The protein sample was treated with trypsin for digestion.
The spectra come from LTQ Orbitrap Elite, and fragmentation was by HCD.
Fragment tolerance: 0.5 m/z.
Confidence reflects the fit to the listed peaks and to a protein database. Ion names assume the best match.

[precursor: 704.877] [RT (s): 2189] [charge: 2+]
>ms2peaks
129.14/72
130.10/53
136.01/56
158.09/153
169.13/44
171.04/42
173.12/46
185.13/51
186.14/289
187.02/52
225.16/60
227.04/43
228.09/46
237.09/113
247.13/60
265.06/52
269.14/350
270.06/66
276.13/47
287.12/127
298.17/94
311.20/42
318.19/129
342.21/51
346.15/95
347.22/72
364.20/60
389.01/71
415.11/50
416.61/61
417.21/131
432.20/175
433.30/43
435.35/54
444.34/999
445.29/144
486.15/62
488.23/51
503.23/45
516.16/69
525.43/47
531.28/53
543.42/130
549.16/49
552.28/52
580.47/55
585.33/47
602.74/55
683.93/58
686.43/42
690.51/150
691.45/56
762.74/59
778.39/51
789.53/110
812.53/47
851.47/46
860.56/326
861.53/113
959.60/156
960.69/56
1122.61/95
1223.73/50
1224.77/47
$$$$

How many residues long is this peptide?
The peptide has 13 residues.

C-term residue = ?
Lysine, symbol K.

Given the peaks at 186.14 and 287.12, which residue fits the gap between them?
Spacing 100.98 -> threonine (T), residue mass 101.05.

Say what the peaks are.
276.13: y2 +EK
347.22: y3 +A
444.34: y4 +P
543.42: y5 +V
690.51: y6 +F
346.15: y6++
789.53: y7 +V
860.56: y8 +A
959.60: y9 +V
1122.61: y10 +Y
1223.73: y11 +T
186.14: b2 +NA
287.12: b3 +T
129.14: y1-H2O
525.43: y5-H2O
169.13: b2-NH3
269.14: b3-H2O
432.20: b4-H2O
531.28: b5-H2O
158.09: a2
136.01: Imm-Y
445.29: y4 iso1
861.53: y8 iso1
960.69: y9 iso1
1224.77: y11 iso1

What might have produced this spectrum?
1. NATYVAVFVPAEK (secure, 99%)

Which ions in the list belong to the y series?
y2, y3, y4, y5, y6, y7, y8, y9, y10 and y11.